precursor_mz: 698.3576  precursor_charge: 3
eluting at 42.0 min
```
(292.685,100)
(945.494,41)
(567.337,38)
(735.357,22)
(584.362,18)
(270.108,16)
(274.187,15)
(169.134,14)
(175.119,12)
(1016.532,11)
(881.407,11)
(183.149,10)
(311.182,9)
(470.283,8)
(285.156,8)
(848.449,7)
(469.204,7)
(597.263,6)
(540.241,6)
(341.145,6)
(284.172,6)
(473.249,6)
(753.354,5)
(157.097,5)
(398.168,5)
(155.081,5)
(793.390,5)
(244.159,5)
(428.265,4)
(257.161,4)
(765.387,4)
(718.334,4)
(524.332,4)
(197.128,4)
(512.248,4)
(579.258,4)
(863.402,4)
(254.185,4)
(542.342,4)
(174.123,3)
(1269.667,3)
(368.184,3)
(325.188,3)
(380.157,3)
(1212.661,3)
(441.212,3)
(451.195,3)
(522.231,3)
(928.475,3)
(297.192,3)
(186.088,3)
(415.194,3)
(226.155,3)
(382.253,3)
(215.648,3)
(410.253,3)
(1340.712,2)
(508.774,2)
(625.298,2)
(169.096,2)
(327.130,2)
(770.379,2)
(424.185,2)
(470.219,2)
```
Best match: VGQPGDAGAAGPVAPLC(triox)PGRVR
Confidence: 90%
Chemical formula: C87H145N29O29S | Calculated mass: 2092.0484 Da | Bond coverage: 15 of 21 | Observed mass: 2092.051 Da
Identified fragments: y1 +R 175.119, y2 +V 274.187, y3++ +R 215.648, y4++ +G 244.159, y5 +P 584.362, y5++ 292.685, y6 +C(triox) 735.357, y6++ 368.184, y7 +L 848.449, y8 +P 945.494, y8++ 473.249, y9 +A 1016.532, y9++ 508.774, y11 +PV 1212.661, y12 +G 1269.667, y13 +A 1340.712, b2 +VG 157.097, b3 +Q 285.156, b7 625.298, b9 +GA 753.354, b11 +AG 881.407, y4-NH3 470.283, y5-NH3 567.337, y5-NH3++ 284.172, y6-NH3 718.334, y8-NH3 928.475, b11-H2O 863.402, a3 257.161, internal PG 155.081, internal AP 169.096, internal PV-CO 169.134, internal GQ 186.088, internal PV 197.128, internal PGD 270.108, internal PGR 311.182, internal AGPV 325.188, internal PGDA 341.145, internal QPGD 398.168, internal PGRV 410.253, internal PGDAGA 469.204

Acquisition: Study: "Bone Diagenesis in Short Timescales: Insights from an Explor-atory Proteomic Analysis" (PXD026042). The sample was prepared from Rattus rattus. Bone decalcified in 10% formic acid; the insoluble pellet was extracted with guanidine hydrochloride, buffer-exchanged, reduced, alkylated, trypsin-digested and C18-desalted; nanoLC-MS/MS on a Q Exactive Plus with a top-10 DDA method. Experimental condition: material: limb bone; extract: acid-insoluble guanidine hydrochloride extract. Protein cleavage by trypsin.